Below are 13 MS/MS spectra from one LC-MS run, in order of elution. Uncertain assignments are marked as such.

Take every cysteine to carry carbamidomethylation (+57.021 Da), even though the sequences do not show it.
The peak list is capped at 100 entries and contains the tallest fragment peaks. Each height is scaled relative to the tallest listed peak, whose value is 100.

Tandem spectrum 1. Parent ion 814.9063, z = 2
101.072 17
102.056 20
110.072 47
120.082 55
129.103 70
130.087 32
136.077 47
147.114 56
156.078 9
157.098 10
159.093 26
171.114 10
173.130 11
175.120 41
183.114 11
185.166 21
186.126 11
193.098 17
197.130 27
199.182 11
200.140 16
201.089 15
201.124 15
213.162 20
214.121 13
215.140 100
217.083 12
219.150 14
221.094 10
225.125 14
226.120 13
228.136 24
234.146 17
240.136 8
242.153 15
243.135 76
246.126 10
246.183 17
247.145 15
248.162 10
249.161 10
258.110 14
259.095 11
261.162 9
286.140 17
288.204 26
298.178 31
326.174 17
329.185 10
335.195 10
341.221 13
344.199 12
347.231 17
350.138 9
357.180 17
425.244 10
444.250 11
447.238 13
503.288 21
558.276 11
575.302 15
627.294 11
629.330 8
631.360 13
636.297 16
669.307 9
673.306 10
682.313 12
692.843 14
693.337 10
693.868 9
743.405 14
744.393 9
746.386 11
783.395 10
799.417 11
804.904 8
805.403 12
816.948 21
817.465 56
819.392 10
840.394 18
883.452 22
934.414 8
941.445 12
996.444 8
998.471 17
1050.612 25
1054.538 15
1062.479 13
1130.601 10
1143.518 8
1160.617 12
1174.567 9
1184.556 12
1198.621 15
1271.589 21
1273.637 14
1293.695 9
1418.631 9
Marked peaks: y1 +K = 147.114, y2 +V = 246.183, y3 +T = 347.231, y5 +FH = 631.360, y6 +D = 746.386, y7 +H = 883.452, y8 +D = 998.471, y9 +W = 1184.556, y10 +S = 1271.589, y10^2+ = 636.297, y11^2+ +L = 692.843, b2 +EL = 243.135, b5 +LSW = 629.330, b8 +DHD = 996.444, b9 +F = 1143.518, y1-H2O = 129.103, y1-NH3 = 130.087, y10-H2O^2+ = 627.294, b2-H2O = 225.125, b4-H2O = 425.244, b11-H2O^2+ = 682.313, a1 = 102.056, a2 = 215.140, prec-H2O^2+ = 804.904, imm. H = 110.072, imm. F = 120.082, imm. W = 159.093, prec-H2O^2+ isotope = 805.403
Match: ELLSWDHDFHTVK picked at isotope +2
ID confidence: 0.99
Next best: none
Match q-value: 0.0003; Observed mass: 1627.798 Da (M+2 peak)

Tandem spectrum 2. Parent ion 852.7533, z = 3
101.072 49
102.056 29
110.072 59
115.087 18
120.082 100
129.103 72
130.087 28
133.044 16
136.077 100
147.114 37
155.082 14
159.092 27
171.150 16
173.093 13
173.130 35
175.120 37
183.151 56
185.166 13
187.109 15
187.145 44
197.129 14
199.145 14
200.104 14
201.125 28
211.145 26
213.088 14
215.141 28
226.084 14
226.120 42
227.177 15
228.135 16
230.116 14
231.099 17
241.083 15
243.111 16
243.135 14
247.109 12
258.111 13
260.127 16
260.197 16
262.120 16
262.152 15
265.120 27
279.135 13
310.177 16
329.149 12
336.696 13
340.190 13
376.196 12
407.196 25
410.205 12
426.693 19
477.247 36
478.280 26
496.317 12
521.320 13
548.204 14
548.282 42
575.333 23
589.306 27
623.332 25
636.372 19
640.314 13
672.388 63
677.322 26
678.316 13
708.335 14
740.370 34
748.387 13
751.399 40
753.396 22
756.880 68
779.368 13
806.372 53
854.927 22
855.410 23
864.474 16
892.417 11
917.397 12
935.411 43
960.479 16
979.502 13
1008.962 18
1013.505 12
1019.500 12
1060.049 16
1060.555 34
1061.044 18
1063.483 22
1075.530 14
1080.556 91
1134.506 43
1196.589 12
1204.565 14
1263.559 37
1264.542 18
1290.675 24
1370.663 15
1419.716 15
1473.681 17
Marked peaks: y1 +R = 175.120, y2 +S = 262.152, y4 +SQ = 477.247, y5 +A = 548.282, y6 +E = 677.322, y7 +E = 806.372, y8 +E = 935.411, y9 +Q = 1063.483, y10 +A = 1134.506, y11 +E = 1263.559, y13 +PI = 1473.681, b5 = 623.332, b6 +Q = 751.399, b6^2+ = 376.196, b7 +I = 864.474, b9 +TD = 1080.556, b10^2+ +P = 589.306, b11 +I = 1290.675, b12 +E = 1419.716, y4-H2O^2+ = 230.116, y8-H2O = 917.397, internal-EAQ = 329.149, internal-PIE = 340.190, imm. Q = 101.072, imm. E = 102.056, imm. F = 120.082, imm. Y = 136.077
Match: RFGYVQITDPIEAQEEEASQSR picked at isotope +3
ID confidence: 0.99
Next best: none
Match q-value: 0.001; Observed mass: 2555.238 Da (M+3 peak)

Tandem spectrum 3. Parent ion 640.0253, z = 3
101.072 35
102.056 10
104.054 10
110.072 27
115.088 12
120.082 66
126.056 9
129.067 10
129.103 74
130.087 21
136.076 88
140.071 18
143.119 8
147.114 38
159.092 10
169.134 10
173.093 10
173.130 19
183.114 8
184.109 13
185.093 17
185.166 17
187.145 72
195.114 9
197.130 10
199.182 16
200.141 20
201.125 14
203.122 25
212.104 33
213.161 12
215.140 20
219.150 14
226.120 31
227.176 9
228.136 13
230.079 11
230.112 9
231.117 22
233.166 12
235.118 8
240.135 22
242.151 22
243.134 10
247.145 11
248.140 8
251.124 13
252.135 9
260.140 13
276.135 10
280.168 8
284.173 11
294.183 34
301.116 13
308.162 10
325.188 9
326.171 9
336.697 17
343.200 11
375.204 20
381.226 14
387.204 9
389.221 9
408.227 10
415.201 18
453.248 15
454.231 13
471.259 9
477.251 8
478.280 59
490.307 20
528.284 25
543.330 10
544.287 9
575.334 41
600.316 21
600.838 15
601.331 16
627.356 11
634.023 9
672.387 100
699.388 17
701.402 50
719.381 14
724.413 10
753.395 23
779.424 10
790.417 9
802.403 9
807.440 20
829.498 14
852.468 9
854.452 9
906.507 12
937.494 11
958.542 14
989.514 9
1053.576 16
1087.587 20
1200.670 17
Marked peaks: y1 +K = 147.114, y2 +F = 294.183, y3^2+ +V = 197.130, y4 +P = 490.307, y6 +PN = 701.402, y7 +K = 829.498, y8 +E = 958.542, y9 +E = 1087.587, y10 +I = 1200.670, y10^2+ = 600.838, b2 +QT = 230.112, b3 +I = 343.200, b4 +Q = 471.259, y1-H2O = 129.103, y1-NH3 = 130.087, y13-NH3^2+ = 779.424, b2-H2O = 212.104, b3-H2O = 325.188, b3-NH3 = 326.171, b4-H2O = 453.248, b4-NH3 = 454.231, b5-H2O = 600.316, b6-H2O = 699.388, a1 = 101.072, internal-QFV = 375.204, internal-IQF = 389.221, internal-PNPV = 408.227, imm. E = 102.056, imm. F = 120.082
Match: QTIQFVIEEKPNPVFK picked at isotope +1
ID confidence: 0.99
Next best: none
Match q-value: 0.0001; Observed mass: 1917.054 Da (M+1 peak)

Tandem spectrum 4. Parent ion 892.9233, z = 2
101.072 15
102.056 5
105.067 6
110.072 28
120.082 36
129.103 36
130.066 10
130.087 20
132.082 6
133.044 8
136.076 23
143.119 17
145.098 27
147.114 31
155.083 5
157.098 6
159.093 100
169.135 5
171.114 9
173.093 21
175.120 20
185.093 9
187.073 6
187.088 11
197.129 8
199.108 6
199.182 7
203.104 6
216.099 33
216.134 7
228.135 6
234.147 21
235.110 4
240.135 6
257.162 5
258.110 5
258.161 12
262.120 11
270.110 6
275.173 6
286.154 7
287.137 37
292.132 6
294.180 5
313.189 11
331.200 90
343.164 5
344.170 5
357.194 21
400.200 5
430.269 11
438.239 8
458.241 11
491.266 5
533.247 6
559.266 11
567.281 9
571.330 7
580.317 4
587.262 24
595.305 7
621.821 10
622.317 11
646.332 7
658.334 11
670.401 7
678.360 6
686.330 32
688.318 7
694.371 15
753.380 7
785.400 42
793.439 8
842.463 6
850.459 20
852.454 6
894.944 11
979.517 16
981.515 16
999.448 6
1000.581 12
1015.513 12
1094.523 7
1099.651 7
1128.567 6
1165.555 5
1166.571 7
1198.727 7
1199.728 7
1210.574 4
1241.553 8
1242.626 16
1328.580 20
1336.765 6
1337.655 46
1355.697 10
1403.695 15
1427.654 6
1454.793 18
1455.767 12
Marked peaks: y1 +K = 147.114, y2 +Q = 275.173, y3 +Y = 438.239, y6 +SDL = 753.380, y8 +DM = 999.448, y10 +NQ = 1241.553, y11 +S = 1328.580, y12 +V = 1427.654, b2 +GI = 171.114, b3 +W = 357.194, b7 = 785.400, y1-H2O = 129.103, y1-NH3 = 130.087, y2-H2O = 257.162, a2 = 143.119, imm. Q = 101.072, imm. Y = 136.076, imm. W = 159.093
Match: GIWVSNQDMSDLYQK picked at isotope +1
ID confidence: 0.99
Next best: none
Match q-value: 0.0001; Observed mass: 1783.832 Da (M+1 peak)

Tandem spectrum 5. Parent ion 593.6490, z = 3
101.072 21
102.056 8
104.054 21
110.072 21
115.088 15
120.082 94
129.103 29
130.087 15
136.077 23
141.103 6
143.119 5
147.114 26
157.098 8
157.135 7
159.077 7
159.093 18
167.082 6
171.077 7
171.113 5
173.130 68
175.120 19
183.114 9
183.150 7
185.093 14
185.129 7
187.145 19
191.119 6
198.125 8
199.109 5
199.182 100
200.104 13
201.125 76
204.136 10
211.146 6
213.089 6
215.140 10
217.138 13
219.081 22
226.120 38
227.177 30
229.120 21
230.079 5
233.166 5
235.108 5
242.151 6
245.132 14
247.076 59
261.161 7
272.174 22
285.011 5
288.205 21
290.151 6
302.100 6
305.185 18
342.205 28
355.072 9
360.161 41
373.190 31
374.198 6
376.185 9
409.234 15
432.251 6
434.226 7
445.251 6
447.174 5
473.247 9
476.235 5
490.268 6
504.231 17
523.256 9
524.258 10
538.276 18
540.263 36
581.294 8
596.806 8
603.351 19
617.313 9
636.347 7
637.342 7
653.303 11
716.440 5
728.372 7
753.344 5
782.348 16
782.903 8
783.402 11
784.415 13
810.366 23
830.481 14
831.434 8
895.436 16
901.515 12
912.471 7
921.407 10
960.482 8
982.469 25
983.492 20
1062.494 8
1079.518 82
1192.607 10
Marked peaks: y1 +R = 175.120, y2 +P = 272.174, y3 +H = 409.234, y4 +E = 538.276, y5 +D = 653.303, y6 +E = 782.348, y7 +L = 895.436, y8 +S = 982.469, y9 +P = 1079.518, y9^2+ = 540.263, y10 +L = 1192.607, y10^2+ = 596.806, b2 +IL = 227.177, b3 +D = 342.205, b4 +M = 473.247, y9-NH3 = 1062.494, a2 = 199.182, a4 = 445.251, internal-LDM = 360.161, imm. E = 102.056, imm. M = 104.054, imm. H = 110.072
Match: ILDMILPSLEDEHPR picked at isotope +1
ID confidence: 0.99
Next best: none
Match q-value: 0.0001; Observed mass: 1777.925 Da (M+1 peak)

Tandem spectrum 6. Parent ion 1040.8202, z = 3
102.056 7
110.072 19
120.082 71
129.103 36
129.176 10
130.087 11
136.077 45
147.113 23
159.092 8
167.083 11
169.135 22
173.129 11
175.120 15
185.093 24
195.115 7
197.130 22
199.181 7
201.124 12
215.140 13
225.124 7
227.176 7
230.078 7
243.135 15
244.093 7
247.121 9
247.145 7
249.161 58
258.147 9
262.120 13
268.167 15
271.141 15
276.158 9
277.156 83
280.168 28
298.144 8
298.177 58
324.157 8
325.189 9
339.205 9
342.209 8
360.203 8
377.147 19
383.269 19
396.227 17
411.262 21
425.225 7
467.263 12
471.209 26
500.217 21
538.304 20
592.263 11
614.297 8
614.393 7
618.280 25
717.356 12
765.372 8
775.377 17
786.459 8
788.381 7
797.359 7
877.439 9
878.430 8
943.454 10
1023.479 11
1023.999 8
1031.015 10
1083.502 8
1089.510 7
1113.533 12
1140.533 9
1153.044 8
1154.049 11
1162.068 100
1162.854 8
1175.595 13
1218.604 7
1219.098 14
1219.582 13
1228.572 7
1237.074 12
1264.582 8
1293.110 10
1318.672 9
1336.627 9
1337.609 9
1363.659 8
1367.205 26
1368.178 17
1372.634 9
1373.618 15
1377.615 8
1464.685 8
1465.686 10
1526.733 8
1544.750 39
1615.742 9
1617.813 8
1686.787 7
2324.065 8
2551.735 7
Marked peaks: y1 +K = 147.113, y6 = 765.372, y22^2+ = 1293.110, y23^2+ +S = 1336.627, b2 +FN = 262.120, b3 +D = 377.147, y1-H2O = 129.103, y1-NH3 = 130.087, y13-NH3^2+ = 775.377, y24-NH3^2+ = 1363.659, imm. E = 102.056, imm. F = 120.082
Match: FNDASLDEFNETLGLDKETNTEFNEVK picked at isotope +1
ID confidence: 0.45
Next best: FNDASLDEFN[+0.9840]ETLGLDKETNTEFNEVK (0.05); FNDASLDEFNETLGLDKETN[+0.9840]TEFNEVK (0.05); something else (0.45)
Observed mass: 3119.439 Da (M+1 peak)

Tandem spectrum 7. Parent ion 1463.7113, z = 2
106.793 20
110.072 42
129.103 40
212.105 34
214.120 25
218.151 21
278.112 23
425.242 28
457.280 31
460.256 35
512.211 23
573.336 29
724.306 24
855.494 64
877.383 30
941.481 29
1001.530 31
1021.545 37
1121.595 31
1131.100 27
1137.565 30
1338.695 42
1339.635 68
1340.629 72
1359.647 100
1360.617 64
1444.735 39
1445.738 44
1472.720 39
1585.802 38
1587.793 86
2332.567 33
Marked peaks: y2 +AK = 218.151, y4 +NQ = 460.256, y5 +I = 573.336, y9 = 1001.530, y12 +NED = 1359.647, y13 +I = 1472.720, y14 +L = 1585.802, y1-H2O = 129.103, b7-NH3 = 724.306, internal-PNAND = 512.211
Match: LSVN[+0.9840]DPNANDADILINEDGEEIINQAK picked at isotope +1
ID confidence: 0.30
Next best: LSVNDPNAN[+0.9840]DADILINEDGEEIINQAK picked at isotope +1 (0.20); LSVNDPN[+0.9840]ANDADILINEDGEEIINQAK picked at isotope +1 (0.20); LSVNDPNANDADILINEDGEEIINQAK picked at isotope +2 (0.15)
Observed mass: 2925.408 Da (M+1 peak)

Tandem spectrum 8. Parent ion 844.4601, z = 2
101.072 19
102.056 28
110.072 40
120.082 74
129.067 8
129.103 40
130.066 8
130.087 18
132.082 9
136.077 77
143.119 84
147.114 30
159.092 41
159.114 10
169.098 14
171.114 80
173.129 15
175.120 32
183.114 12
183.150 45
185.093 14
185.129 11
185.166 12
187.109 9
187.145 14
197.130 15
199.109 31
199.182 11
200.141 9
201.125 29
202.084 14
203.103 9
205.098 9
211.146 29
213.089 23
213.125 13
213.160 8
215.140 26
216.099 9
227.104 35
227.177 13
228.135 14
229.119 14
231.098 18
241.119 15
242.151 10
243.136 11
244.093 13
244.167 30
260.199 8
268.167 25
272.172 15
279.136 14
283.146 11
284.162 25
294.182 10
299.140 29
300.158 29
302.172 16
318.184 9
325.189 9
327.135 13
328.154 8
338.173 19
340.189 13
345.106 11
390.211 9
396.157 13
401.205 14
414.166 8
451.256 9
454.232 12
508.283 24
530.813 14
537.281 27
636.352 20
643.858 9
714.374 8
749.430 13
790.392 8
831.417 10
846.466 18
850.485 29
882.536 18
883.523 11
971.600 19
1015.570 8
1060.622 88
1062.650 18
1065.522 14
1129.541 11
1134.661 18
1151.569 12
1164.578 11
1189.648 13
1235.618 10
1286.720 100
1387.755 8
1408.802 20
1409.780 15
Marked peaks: y1 +R = 175.120, y3 +TN = 390.211, y4 +F = 537.281, y5 +V = 636.352, y6 +L = 749.430, y7 +T = 850.485, y9 +PI = 1060.622, y9^2+ = 530.813, y10 +E = 1189.648, y11 +P = 1286.720, y11^2+ = 643.858, y12 +T = 1387.755, b2 +GL = 171.114, b3 +E = 300.158, b4 +T = 401.205, a2 = 143.119, internal-ETP = 328.154, internal-EPI = 340.189, imm. E = 102.056, imm. F = 120.082
Match: GLETPEPITLVFTNR picked at isotope +1
ID confidence: 0.99
Next best: none
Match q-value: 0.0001; Observed mass: 1686.906 Da (M+1 peak)

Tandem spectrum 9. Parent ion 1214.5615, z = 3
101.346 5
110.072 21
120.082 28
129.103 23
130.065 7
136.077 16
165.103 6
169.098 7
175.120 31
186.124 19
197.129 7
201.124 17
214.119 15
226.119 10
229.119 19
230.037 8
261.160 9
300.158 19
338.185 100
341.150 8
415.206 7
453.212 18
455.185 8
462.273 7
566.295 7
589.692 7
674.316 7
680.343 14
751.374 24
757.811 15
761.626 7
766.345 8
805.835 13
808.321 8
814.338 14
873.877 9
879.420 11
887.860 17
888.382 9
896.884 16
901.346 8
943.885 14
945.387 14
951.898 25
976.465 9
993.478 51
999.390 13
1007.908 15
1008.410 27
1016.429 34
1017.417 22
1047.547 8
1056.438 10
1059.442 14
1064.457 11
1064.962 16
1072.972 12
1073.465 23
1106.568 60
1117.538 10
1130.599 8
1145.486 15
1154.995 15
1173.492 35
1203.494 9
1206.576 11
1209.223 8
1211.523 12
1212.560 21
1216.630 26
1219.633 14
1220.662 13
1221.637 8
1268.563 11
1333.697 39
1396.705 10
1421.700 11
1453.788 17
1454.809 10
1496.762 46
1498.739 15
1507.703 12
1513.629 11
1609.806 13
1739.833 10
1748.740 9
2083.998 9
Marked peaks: y1 +R = 175.120, y2 +Y = 338.185, y3 +D = 453.212, y4 +I = 566.295, y5 +N = 680.343, y6 +A = 751.374, y7 +Q = 879.420, y8 +N = 993.478, y9 +L = 1106.568, y10 +I = 1219.633, y11 +N = 1333.697, y12 +Y = 1496.762, b2 +NV = 214.119, b7 = 808.321, b8 +H = 945.387, b9 +N = 1059.442, b10 +N = 1173.492, b13 +PQD = 1513.629, b14^2+ +N = 814.338, b15^2+ +F = 887.860, b16^2+ +Q = 951.898, b17^2+ +E = 1016.429, b18^2+ +I = 1072.972, b20^2+ +YN = 1211.523, y8-NH3 = 976.465, b14-NH3^2+ = 805.835, b17-NH3^2+ = 1007.908, b18-NH3^2+ = 1064.457, b19-H2O^2+ = 1145.486, a2 = 186.124, internal-ID-CO = 201.124, internal-PQ = 226.119, internal-ID = 229.119, internal-PQD = 341.150, imm. H = 110.072, imm. F = 120.082, imm. Y = 136.077, b17-NH3^2+ isotope = 1008.410, b18-NH3^2+ isotope = 1064.962, b18^2+ isotope = 1073.465
Match: NVNDNNHHNNPQDNFQEIYNILNQANIDYR picked at isotope +1
ID confidence: 0.99
Next best: none
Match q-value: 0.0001; Observed mass: 3640.663 Da (M+1 peak)

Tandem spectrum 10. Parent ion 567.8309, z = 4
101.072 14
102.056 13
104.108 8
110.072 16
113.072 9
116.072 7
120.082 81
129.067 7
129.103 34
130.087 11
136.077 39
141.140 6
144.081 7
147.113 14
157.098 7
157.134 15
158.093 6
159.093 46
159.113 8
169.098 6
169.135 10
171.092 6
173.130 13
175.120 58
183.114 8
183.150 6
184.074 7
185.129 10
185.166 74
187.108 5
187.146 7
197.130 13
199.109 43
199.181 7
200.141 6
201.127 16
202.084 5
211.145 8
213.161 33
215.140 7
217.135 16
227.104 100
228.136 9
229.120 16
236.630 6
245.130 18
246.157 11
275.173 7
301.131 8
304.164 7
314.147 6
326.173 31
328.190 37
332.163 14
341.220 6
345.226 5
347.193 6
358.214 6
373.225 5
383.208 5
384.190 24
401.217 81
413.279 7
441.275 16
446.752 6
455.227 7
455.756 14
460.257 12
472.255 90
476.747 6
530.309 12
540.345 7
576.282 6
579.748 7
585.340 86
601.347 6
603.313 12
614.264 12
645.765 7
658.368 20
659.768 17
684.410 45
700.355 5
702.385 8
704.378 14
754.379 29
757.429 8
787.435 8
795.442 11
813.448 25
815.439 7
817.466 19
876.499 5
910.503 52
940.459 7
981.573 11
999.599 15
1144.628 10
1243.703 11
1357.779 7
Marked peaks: y1 +R = 175.120, y2 +E = 304.164, y3 +P = 401.217, y4 +A = 472.255, y4^2+ = 236.630, y5 +I = 585.340, y6 +V = 684.410, y7 +E = 813.448, y8 +P = 910.503, y8^2+ = 455.756, b2 +VL = 213.161, b3 +D = 328.190, b4 +L = 441.275, b5 +V = 540.345, b9 = 999.599, b11 +PF = 1243.703, y1-NH3 = 158.093, y3-H2O = 383.208, y3-NH3 = 384.190, y4-NH3 = 455.227, y7-H2O = 795.442, y8-H2O^2+ = 446.752, b9-H2O = 981.573, a2 = 185.166, a4 = 413.279, internal-IA-CO = 157.134, internal-AP = 169.098, internal-LP-CO = 183.150, internal-IA = 185.129, internal-PE-CO = 199.109, internal-LP = 211.145, internal-PF-CO = 217.135, internal-PE = 227.104, internal-LD = 229.120, internal-PF = 245.130, internal-PEV = 326.173, internal-PFS = 332.163, internal-PFL = 358.214, internal-KPF = 373.225, internal-KPFS = 460.257, internal-PFSPF = 576.282, imm. E = 102.056, imm. F = 120.082
Match: VLDLVKPFSPFLPEVIAPER picked at isotope +2
ID confidence: 0.99
Next best: none
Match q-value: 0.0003; Observed mass: 2267.294 Da (M+2 peak)

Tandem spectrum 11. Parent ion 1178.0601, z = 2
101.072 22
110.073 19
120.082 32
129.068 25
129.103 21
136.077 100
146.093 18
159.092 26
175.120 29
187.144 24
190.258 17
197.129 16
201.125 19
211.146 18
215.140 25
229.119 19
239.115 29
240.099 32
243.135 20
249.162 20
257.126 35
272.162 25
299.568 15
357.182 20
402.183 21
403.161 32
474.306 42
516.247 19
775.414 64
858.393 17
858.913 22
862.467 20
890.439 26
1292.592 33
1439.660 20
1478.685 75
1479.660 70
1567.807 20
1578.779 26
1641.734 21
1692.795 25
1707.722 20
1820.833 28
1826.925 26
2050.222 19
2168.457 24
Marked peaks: y1 +R = 175.120, y4 +IVS = 474.306, y6 +WD = 775.414, y7 +D = 890.439, y10 +ECI = 1292.592, y11 +W = 1478.685, y14 +ENV = 1820.833, b2 +QQ = 257.126, b2-H2O = 239.115, b2-NH3 = 240.099, b3-H2O = 402.183, b3-NH3 = 403.161, b4-NH3 = 516.247, b7-NH3 = 858.393, a1 = 101.072, internal-ID-CO = 201.125, internal-LE-CO = 215.140, internal-ID = 229.119, internal-LE = 243.135, imm. Y = 136.077, imm. W = 159.092
Match: QQYLENVWECIDWDIVSR picked at isotope +2
ID confidence: 0.90
Next best: none
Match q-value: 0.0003; Observed mass: 2354.106 Da (M+2 peak)

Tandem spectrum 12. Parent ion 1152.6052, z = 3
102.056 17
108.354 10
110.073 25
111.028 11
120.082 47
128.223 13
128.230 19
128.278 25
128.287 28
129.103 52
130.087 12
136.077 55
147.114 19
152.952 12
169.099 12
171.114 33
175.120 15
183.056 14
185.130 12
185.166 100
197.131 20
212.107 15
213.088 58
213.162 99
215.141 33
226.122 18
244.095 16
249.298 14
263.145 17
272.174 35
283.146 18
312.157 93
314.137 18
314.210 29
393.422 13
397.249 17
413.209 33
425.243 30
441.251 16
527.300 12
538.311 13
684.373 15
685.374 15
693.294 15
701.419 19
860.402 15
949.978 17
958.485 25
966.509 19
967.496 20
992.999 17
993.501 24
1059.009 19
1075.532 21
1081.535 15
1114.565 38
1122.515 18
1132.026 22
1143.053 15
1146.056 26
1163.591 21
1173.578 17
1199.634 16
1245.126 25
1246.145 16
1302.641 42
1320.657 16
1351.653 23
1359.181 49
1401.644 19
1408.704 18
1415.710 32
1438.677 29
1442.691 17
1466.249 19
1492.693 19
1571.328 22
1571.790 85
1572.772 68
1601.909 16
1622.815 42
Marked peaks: y1 +K = 147.114, y6 = 684.373, y9 +PNA = 966.509, y17^2+ = 992.999, y20^2+ +VLE = 1163.591, y21^2+ +Y = 1245.126, y22^2+ +D = 1302.641, y23^2+ +L = 1359.181, y24^2+ +I = 1415.710, b2 +VI = 213.162, b3 +T = 314.210, y1-H2O = 129.103, y1-NH3 = 130.087, a2 = 185.166, internal-PDV = 312.157, internal-TPD = 314.137, internal-TPDV = 413.209, internal-PDVI = 425.243, internal-EIRQ = 527.300, imm. E = 102.056, imm. H = 110.073, imm. F = 120.082, imm. Y = 136.077, y6 isotope = 685.374, y17^2+ isotope = 993.501
Match: VITPDVILDYVLESEEIRQEFPNASHAELK picked at isotope +1
ID confidence: 0.90
Next best: none
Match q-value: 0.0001; Observed mass: 3454.794 Da (M+1 peak)

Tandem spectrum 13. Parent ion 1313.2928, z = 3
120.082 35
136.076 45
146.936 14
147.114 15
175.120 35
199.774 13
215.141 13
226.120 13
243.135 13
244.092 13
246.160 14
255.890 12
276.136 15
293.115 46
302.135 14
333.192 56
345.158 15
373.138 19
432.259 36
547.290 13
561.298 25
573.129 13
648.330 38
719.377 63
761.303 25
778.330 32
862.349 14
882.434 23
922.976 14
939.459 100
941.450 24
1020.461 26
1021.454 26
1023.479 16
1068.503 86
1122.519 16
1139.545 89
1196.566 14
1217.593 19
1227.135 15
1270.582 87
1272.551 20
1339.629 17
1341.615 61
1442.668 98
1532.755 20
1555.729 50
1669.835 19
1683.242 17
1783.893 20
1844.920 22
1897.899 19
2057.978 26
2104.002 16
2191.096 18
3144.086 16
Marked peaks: y1 +R = 175.120, y2 +A = 246.160, y3 +S = 333.192, y4 +V = 432.259, y5 +E = 561.298, y6 +S = 648.330, y7 +A = 719.377, y8 +Y = 882.434, y9 +G = 939.459, y10 +E = 1068.503, y11 +A = 1139.545, y12 +M = 1270.582, y13 +A = 1341.615, y14 +T = 1442.668, y15 +L = 1555.729, y17 +N[+0.9840]L = 1783.893, y18 +N = 1897.899, b2 +YE = 293.115, b6 = 778.330, b8 +EI = 1020.461, y11-NH3 = 1122.519, b6-NH3 = 761.303, internal-IT = 215.141, internal-EL = 243.135, internal-EN = 244.092, internal-QF = 276.136, internal-SDV = 302.135, internal-ENE = 373.138, imm. F = 120.082, imm. Y = 136.076
Match: YELENEEITSDVAQFSLANN[+0.9840]LLTAMAEGYASEVSAR picked at isotope +1
ID confidence: 0.45
Next best: YELENEEITSDVAQFSLAN[+0.9840]NLLTAMAEGYASEVSAR picked at isotope +1 (0.35); YELENEEITSDVAQFSLANNLLTAMAEGYASEVSAR picked at isotope +2 (0.05)
Observed mass: 3936.857 Da (M+1 peak)

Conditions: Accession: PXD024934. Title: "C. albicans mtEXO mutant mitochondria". The origin of the sample is Candida albicans. The study examines how loss of the main mitochondrial RNA-degrading complex (mtEXO) changes the mitochondrial proteome of Candida albicans. Proteins from mitochondria isolated from mutant and control strains were compared by LC-MS/MS. Experimental condition: material: isolated mitochondria; extract: FASP trypsin digest. Protein digestion was performed with trypsin. Fragmentation by HCD; spectra measured on LTQ Orbitrap Elite.